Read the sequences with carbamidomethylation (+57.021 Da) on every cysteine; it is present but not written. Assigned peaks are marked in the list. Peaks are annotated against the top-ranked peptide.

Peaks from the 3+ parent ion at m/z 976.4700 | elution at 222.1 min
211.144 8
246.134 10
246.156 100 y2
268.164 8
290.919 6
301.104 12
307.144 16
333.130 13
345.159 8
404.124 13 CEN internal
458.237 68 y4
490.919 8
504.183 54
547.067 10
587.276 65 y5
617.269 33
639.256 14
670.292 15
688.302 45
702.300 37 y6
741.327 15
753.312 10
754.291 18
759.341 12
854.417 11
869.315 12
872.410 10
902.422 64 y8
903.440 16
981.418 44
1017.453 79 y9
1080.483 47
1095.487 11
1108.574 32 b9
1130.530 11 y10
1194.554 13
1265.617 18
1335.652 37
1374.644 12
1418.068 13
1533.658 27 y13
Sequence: YPNKYESIIATLCENLDSLDEPDAR at M+1
Conf.: strong
Mods: only the fixed ones; Formula: C126H196N32O46S; Theoretical neutral mass: 2925.3702 Da; Share of listed intensity explained: 47%; Precursor neutral mass: 2926.388 Da (M+1 peak)

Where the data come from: Organism of origin: Homo sapiens. Experimental condition: material: colon mucosa biopsy (sigmoid); clinical group: ulcerative colitis (non-inflamed tissue); method: nanoLC C18, Q Exactive Plus, positive DDA, label-free. Proteins were digested with trypsin. The spectra were recorded with HCD fragmentation.